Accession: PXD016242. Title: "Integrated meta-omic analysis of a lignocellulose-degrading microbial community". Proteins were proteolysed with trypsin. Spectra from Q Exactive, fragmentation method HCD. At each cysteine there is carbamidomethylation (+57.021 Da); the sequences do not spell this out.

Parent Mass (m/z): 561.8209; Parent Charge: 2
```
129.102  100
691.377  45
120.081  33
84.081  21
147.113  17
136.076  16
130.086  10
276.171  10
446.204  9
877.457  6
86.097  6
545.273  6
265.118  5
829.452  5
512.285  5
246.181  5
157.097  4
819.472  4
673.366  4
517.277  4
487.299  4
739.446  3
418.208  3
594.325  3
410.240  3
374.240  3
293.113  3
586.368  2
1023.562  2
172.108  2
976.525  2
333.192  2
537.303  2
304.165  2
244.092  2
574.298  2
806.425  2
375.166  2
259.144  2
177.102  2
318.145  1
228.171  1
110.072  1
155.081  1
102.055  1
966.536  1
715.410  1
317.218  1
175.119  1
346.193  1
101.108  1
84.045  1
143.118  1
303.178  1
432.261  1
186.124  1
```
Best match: VGFKPGYGAVK (near certain)
Modifications: none | Chemical formula: C54H83N13O13 | Calculated monoisotopic mass: 1121.6233 Da | Share of listed intensity explained: 85% | Backbone bonds with an ion: 10 of 10 | Source protein: Alanine racemase (alr, L7VMM1) | Residues: 149-159 | Protein's organism: Thermoclostridium stercorarium | Order not shown by the fragments: none
Ion assignments: 147.113 (y1), 246.181 (y2), 317.218 (y3), 374.240 (y4), 537.303 (y5), 594.325 (y6), 691.377 (y7), 346.193 (y7^2), 819.472 (y8), 410.240 (y8^2), 966.536 (y9), 1023.562 (y10), 512.285 (y10^2), 157.097 (b2), 304.165 (b3), 432.261 (b4), 806.425 (b8), 877.457 (b9), 976.525 (b10), 130.086 (y1-NH3), 228.171 (y2-H2O), 129.102 (a2), 276.171 (a3), 155.081 (internal-PG), 318.145 (internal-PGY), 333.192 (internal-GFK), 375.166 (internal-PGYG), 446.204 (internal-PGYGA), 545.273 (internal-PGYGAV), 84.081 (K-NH3 immonium), 101.108 (K immonium), 120.081 (F immonium), 136.076 (Y immonium)